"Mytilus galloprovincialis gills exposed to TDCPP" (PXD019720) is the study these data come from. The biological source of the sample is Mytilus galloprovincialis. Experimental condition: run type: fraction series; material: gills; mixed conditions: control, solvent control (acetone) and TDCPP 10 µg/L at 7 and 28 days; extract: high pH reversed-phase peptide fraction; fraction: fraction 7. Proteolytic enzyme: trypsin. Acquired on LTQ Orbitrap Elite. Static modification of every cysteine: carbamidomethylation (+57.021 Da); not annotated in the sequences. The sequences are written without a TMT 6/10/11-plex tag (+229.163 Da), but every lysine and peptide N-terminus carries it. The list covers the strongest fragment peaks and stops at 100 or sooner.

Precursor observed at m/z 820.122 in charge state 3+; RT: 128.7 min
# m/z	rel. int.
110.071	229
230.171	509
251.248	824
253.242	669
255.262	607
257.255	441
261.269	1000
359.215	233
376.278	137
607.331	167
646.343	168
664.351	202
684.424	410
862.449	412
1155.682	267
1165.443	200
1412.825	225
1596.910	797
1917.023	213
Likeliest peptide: EFTGPTPSSVAIMARPPNK (90%)
Chemical formula: C104[13C]8H182N26[15N]2O31S | Calculated monoisotopic mass: 2457.3456 Da | Stretches of unproven order: F2-T3, P5-T6, P7-S8, S9-A11, I12-R15, P16-N18
Fragment annotation: 376.278 -> y1, 684.424 -> y4, 1155.682 -> y8, 1412.825 -> y11, 1596.910 -> y13, 359.215 -> b1, 607.331 -> b3, 664.351 -> b4, 862.449 -> b6, 646.343 -> b4-H2O, 230.171 -> intact tag